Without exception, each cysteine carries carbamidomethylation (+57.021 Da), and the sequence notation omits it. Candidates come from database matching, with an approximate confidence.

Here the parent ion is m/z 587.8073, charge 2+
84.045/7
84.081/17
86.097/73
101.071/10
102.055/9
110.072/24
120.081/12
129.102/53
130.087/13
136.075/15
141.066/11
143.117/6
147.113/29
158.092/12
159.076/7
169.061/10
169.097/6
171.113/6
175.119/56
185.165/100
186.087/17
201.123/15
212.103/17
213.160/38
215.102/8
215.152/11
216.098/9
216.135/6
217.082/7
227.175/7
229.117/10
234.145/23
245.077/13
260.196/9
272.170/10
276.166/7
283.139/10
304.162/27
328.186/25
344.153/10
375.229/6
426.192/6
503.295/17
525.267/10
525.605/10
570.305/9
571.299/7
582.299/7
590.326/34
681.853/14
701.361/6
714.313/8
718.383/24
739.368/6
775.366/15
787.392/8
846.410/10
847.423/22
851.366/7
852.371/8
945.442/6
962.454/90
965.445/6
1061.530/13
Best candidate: IVDEQSGAVTR 0.99
Molecular formula: C48H83N15O19; Backbone bonds with an ion: 9 of 10; Protein's organism: Ectocarpus siliculosus; Observed mass: 1173.600 Da
What each peak is: 175.119 y1 | 276.166 y2 | 375.229 y3 | 503.295 y5 | 590.326 y6 | 718.383 y7 | 847.423 y8 | 962.454 y9 | 1061.530 y10 | 213.160 b2 | 328.186 b3 | 158.092 y1-NH3 | 701.361 y7-NH3 | 945.442 y9-NH3 | 185.165 a2 | 143.117 internal-AV-CO | 171.113 internal-AV | 201.123 internal-VT | 215.102 internal-VD | 216.098 internal-QS | 217.082 internal-DE-CO | 245.077 internal-DE | 84.045 imm(E-H2O) | 86.097 imm(L/I) | 101.071 imm(Q) | 102.055 imm(E)

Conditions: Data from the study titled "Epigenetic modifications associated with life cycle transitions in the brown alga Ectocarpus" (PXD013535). This sample is of Ectocarpus siliculosus origin. Digested with trypsin. Peptides were fragmented with HCD and the spectra were recorded on Q Exactive HF-X.